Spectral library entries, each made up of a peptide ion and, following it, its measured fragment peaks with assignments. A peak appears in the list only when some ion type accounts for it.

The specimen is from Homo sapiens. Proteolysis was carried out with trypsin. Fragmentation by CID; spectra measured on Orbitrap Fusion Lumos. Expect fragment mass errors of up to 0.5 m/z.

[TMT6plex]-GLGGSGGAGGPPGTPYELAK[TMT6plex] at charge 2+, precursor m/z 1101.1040
372.3 = 367 a2
376.3 = 1532 y1
400.3 = 468 b2
447.4 = 1707 y2
457.4 = 636 b3
514.3 = 579 b4
560.5 = 2625 y3
573.3 = 440 a5
601.5 = 1227 b5
651.4 = 877 y10++
658.4 = 870 b6
671.5 = 353 y4-H2O
689.5 = 2045 y4
715.5 = 1813 b7
758.5 = 1254 a8
786.6 = 3503 b8
843.5 = 3140 b9
872.6 = 760 a10
882.5 = 468 b10-H2O
900.6 = 9907 b10
949.7 = 10000 y6
950.5 = 1036 y6 13C
997.6 = 1262 b11
1050.7 = 1370 y7
1092.2 = 1869 precursor-H2O++
1107.7 = 1122 y8
1151.6 = 1235 b13
1204.8 = 2908 y9
1224.8 = 1373 a14
1234.7 = 680 b14-H2O
1252.7 = 7993 b14
1253.7 = 538 b14 13C
1283.8 = 1240 y10-H2O
1301.8 = 9502 y10
1302.7 = 579 y10 13C
1358.8 = 3489 y11
1415.8 = 4482 y12
1416.7 = 338 y12 13C
1486.8 = 1462 y13
1512.9 = 2113 b16
1513.8 = 462 b16 13C
1543.9 = 1152 y14
1600.9 = 1744 y15
1641.9 = 3511 b17
1687.9 = 561 y16
1736.9 = 414 b18-H2O
1745.0 = 728 y17
1755.0 = 2488 b18
1802.0 = 1429 y18
1825.9 = 3164 b19
1826.9 = 344 b19 13C
Estimated confidence: 99%

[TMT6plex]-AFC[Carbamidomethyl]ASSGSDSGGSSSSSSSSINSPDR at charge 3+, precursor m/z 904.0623
387.2 = 6343 y3
388.2 = 1099 y3 13C
448.3 = 1086 b2
474.2 = 7511 y4
475.3 = 1681 y4 13C
570.3 = 1449 y5-H2O
571.2 = 1993 y5-NH3
588.3 = 10000 y5
589.4 = 2912 y5 13C
608.3 = 1185 b3
679.4 = 3313 b4
680.5 = 1487 b4 13C
683.3 = 1135 y6-H2O
701.2 = 6220 b13++ or y6
766.4 = 2964 b5
767.4 = 1494 b5 13C
788.4 = 9238 y7
789.4 = 3636 y7 13C
853.5 = 2488 b6
854.5 = 1396 b6 13C
857.4 = 3384 y18++ or y8-H2O
875.4 = 6761 y8
910.5 = 1167 b7
944.4 = 3420 y9-H2O
962.4 = 7449 y9
963.5 = 2695 y9 13C
997.6 = 1690 b8
998.6 = 1239 b8 13C
1049.5 = 4487 y10
1050.6 = 2661 y10 13C
1112.6 = 2746 b9
1113.6 = 2360 b9 13C
1136.5 = 3457 y11
1137.5 = 1825 y11 13C
1199.6 = 2833 b10
1200.6 = 2065 b10 13C
1223.6 = 2425 y12
1224.6 = 1350 y12 13C
1256.7 = 1653 b11
1257.6 = 1331 b11 13C
1310.7 = 1076 y13
1313.6 = 1687 b12
1314.7 = 1500 b12 13C
1400.6 = 1870 b13
1401.6 = 1830 b13 13C
Estimated confidence: 99%

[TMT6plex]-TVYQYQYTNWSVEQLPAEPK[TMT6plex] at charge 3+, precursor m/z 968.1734
473.4 = 1268 y2
474.4 = 215 y2 13C
602.5 = 132 y3
770.5 = 4043 y5
771.5 = 1406 y5 13C
789.3 = 649 b10++
872.9 = 200 b12-H2O++
883.6 = 298 y6
946.8 = 212 b13++
1010.8 = 268 b14++
1012.7 = 144 b6
1067.5 = 10000 b15++
1140.7 = 140 y8
1175.7 = 155 b7
1176.8 = 120 b7 13C
1576.8 = 280 b10
1762.9 = 115 b12
Estimated confidence: 99%